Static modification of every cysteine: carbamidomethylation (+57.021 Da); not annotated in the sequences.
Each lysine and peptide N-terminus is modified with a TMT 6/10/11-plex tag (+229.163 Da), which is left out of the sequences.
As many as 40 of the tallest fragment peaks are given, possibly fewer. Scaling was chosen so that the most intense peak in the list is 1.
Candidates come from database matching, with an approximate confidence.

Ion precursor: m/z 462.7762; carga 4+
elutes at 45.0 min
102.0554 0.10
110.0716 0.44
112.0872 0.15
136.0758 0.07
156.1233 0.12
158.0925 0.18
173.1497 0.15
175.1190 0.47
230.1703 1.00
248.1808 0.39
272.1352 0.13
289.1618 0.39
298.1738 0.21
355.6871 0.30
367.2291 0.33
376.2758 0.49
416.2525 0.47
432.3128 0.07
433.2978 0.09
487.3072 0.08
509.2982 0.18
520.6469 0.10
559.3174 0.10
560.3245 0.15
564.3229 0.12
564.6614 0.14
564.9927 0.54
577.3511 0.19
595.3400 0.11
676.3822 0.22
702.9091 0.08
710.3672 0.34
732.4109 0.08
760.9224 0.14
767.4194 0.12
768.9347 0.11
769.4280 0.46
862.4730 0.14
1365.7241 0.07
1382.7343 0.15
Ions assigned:
- cleaved tag, 230.1703
- y_1+, 175.1190
- b_3++, 416.2525
- y_2+, 289.1618
- y_1-NH3+, 158.0925
- y_6++, 509.2982
- immonium R-NH3, 112.0872
- y_2-NH3+, 272.1352
- immonium E, 102.0554
- b_7+++, 520.6469
Sequence: KEDIEKENR (fairly confident, 90%)
Mods: only the fixed ones
Formula: C71[13C]12H141N18[15N]3O25
Mass error: +1.9 ppm
Matched intensity: 35%
Cleavages seen: 3 of 8
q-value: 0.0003
Species: Mus musculus
Residues whose order the peaks leave open: K1-D3, I4-E7

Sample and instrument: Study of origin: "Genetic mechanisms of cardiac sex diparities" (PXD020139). The sample was prepared from Mus musculus. The sample: material: heart; mixed conditions: sexes and strains or genotypes in one TMT set; fraction: 3. Cleaved with trypsin. Fragmentation by HCD; spectra measured on Q Exactive HF.